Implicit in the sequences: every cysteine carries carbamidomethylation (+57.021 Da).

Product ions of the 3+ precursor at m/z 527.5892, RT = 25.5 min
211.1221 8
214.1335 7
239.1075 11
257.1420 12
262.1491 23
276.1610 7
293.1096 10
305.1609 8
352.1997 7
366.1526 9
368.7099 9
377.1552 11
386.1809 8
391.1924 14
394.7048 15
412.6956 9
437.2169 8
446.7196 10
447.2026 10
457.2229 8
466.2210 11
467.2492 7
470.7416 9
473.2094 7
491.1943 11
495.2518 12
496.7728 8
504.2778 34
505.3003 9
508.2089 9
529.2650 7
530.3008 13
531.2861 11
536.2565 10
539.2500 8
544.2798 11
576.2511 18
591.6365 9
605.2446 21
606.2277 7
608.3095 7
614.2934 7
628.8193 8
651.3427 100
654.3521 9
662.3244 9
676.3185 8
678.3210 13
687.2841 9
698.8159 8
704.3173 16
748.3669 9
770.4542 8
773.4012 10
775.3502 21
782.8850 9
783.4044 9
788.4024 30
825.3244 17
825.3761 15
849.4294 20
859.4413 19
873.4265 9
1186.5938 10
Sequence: EQHNNVAHFLESR
Estimated probability: 99%
Chemical formula: C67H101N23O22
Monoisotopic mass: 1579.7492 Da
Error: -2.1 ppm
Share of listed intensity explained: 44%
Backbone bonds with an ion: 8 of 12
Matched peaks:
211.1221 8 ?
214.1335 7 ?
239.1075 11 ?
257.1420 12 ?
262.1491 23 y2
276.1610 7 ?
293.1096 10 ?
305.1609 8 ?
352.1997 7 ?
366.1526 9 internal HNN
368.7099 9 ?
377.1552 11 b3-H2O
386.1809 8 ?
391.1924 14 y3
394.7048 15 y6^2
412.6956 9 ?
437.2169 8 ?
446.7196 10 ?
447.2026 10 ?
457.2229 8 ?
466.2210 11 ?
467.2492 7 ?
470.7416 9 ?
473.2094 7 ?
491.1943 11 b4-H2O
495.2518 12 ?
496.7728 8 ?
504.2778 34 y4
505.3003 9 ?
508.2089 9 ?
529.2650 7 ?
530.3008 13 ?
531.2861 11 ?
536.2565 10 ?
539.2500 8 b9^2
544.2798 11 ?
576.2511 18 ?
591.6365 9 ?
605.2446 21 b5-H2O
606.2277 7 b5-NH3
608.3095 7 ?
614.2934 7 ?
628.8193 8 ?
651.3427 100 y5
654.3521 9 ?
662.3244 9 y11^2
676.3185 8 ?
678.3210 13 ?
687.2841 9 ?
698.8159 8 ?
704.3173 16 b6-H2O
748.3669 9 ?
770.4542 8 ?
773.4012 10 ?
775.3502 21 b7-H2O
782.8850 9 ?
783.4044 9 ?
788.4024 30 y6
825.3244 17 ?
825.3761 15 ?
849.4294 20 ?
859.4413 19 y7
873.4265 9 ?
1186.5938 10 y10

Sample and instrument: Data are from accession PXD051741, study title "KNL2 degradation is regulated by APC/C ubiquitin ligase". In terms of species, the sample is from Arabidopsis thaliana. Proteolysis was carried out with trypsin. Instrument for these spectra: maXis.